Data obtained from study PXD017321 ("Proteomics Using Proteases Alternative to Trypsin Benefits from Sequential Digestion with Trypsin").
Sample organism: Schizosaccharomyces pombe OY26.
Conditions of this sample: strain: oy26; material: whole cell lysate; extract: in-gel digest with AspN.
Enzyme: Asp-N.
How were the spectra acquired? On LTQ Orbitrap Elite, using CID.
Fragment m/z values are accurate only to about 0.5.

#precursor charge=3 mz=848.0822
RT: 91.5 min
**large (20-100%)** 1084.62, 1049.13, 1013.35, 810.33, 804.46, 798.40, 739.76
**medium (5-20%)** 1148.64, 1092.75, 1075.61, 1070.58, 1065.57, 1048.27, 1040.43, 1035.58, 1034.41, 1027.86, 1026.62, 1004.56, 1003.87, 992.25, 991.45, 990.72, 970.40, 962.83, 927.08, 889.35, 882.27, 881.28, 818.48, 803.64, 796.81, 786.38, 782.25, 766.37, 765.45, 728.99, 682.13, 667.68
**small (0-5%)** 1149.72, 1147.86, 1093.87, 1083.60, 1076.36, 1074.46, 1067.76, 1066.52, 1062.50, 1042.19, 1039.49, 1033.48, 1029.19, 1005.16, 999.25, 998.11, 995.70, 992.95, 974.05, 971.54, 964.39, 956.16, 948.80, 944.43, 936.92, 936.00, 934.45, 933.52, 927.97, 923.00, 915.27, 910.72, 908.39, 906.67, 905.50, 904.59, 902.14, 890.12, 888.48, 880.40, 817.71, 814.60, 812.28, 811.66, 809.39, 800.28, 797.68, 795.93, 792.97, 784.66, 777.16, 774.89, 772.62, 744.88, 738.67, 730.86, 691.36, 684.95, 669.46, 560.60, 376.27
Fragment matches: y3 at 376.27; b11^2+ at 682.13; b12^2+ at 739.76; b21^3+ at 804.46; b15^2+ at 881.28; b16^2+ or y17-NH3^2+ at 962.83; b8-NH3 at 991.45; b8-NH3 13C at 992.25; b17^2+ at 1013.35; y10 at 1065.57; y10 13C at 1066.52; y19^2+ at 1092.75
Top hit: DNEWGYSRRVVDLVAYTAAKDN
Confidence: 0.99
PTMs: none
Monoisotopic mass: 2541.2248 Da
Share of listed intensity explained: 29%
Cleavages seen: 7 of 21
Residues whose order the peaks leave open: D1-E3, W4-V11, L13-A15, Y16-T17, K20-D21